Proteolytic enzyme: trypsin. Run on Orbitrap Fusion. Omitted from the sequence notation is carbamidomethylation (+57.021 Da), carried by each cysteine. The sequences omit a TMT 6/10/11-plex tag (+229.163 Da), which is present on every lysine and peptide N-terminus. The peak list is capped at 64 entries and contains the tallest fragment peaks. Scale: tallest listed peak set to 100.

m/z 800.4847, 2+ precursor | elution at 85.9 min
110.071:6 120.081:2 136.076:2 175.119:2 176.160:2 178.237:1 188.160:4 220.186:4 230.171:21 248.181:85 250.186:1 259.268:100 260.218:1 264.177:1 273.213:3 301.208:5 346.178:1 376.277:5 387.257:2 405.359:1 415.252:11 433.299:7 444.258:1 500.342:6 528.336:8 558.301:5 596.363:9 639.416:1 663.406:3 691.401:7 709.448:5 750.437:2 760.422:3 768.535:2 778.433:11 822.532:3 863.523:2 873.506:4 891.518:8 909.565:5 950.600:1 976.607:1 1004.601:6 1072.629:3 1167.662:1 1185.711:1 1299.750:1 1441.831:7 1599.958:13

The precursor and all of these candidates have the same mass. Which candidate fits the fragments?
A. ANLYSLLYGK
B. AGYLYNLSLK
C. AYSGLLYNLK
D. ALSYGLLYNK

Candidate A: ANLYSLLYGK. Matched b and y ions: 17 for A, 3 for B, 3 for C and 3 for D.

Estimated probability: 90%
Peak labels: 376.28 -> y1+ | 433.30 -> y2+ | 596.36 -> y3+ | 709.45 -> y4+ | 822.53 -> y5+ | 909.57 -> y6+ | 1072.63 -> y7+ | 1185.71 -> y8+ | 1299.75 -> y9+ | 301.21 -> b1+ | 415.25 -> b2+ | 528.34 -> b3+ | 691.40 -> b4+ | 778.43 -> b5+ | 891.52 -> b6+ | 1004.60 -> b7+ | 1167.66 -> b8+ | 760.42 -> b5-H2O+ | 873.51 -> b6-H2O+ | 273.21 -> a1+ | 387.26 -> a2+ | 500.34 -> a3+ | 663.41 -> a4+ | 750.44 -> a5+ | 863.52 -> a6+ | 976.61 -> a7+ | 1599.96 -> prec+ | 136.08 -> Y immonium | 230.17 -> tag ion